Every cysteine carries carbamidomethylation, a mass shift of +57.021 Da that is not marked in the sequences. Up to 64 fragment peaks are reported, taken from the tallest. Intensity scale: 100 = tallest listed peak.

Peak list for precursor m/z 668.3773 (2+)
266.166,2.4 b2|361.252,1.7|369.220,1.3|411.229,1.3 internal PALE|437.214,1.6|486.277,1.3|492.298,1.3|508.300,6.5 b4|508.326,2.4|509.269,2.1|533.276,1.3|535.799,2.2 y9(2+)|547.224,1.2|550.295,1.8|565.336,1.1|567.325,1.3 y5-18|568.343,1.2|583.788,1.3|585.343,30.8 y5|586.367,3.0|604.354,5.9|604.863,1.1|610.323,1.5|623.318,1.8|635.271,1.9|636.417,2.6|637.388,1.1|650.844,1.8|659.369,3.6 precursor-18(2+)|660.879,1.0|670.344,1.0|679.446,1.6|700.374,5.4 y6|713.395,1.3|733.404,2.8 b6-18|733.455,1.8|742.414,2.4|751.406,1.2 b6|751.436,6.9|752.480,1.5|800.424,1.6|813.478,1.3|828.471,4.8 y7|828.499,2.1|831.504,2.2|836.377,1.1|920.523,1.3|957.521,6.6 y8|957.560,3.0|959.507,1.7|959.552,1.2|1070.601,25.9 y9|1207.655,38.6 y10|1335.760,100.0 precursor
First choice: KHIEKDPALER - 0.99
PTMs: none | Monoisotopic mass: 1334.7306 Da | Error: +7.0 ppm | Share of listed intensity explained: 76% | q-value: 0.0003

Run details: Organism: Arabidopsis thaliana. Experimental condition: material: seedlings; time: 10 days; extract: anti-GFP immunoprecipitation. Proteolysis: trypsin. Acquired on timsTOF Pro with CID.